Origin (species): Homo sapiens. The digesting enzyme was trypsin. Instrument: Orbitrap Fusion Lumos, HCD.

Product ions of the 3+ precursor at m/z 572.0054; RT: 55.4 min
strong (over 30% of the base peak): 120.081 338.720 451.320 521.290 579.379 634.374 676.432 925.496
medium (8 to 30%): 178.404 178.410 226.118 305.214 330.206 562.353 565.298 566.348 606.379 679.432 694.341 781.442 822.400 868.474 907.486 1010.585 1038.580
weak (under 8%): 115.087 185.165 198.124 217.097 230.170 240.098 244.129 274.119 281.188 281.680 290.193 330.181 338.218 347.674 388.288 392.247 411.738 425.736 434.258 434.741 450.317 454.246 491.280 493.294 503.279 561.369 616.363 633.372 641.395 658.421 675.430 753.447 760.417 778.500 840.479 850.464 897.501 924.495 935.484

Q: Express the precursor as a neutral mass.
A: 1712.994 Da, which is the difference m/z − 1.00728 multiplied by 3.

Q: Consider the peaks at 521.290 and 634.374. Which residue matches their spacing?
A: Measured gap 113.084 versus residue mass 113.084: a match to leucine or isoleucine (L/I).

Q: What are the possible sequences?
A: (+304.21)-SELFSGLPQK(+304.21)
Confidence in the match: 0.99
Other contenders: none close

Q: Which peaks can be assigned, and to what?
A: imm. F at 120.081; internal PQ-CO at 198.124; internal PQ at 226.118; y2-NH3^2 at 281.680; y2^2 at 290.193; cleaved tag at 305.214; y3-NH3^2 at 330.206; y3^2 at 338.720; b1 at 392.247; y1 at 451.320; a2 at 493.294; b2-H2O at 503.279; b2 at 521.290; y2-H2O at 561.369; y2-NH3 at 562.353; y2 at 579.379; a3 at 606.379; b3-H2O at 616.363; b3 at 634.374; y3-H2O at 658.421; y3 at 676.432; a4 at 753.447; b4 at 781.442; a5 at 840.479; b5-H2O at 850.464; b5 at 868.474; a6 at 897.501; b6-H2O at 907.486; b6 at 925.496; a7 at 1010.585; b7 at 1038.580
Probable co-eluting peptide: (+304.21)-EMEQLVLDK(+304.21), 3+, precursor 571.66. Ions: b2 at 565.298; y2 at 566.348; y3 at 679.432; b3 at 694.341; y4 at 778.500; b4 at 822.400; b5 at 935.484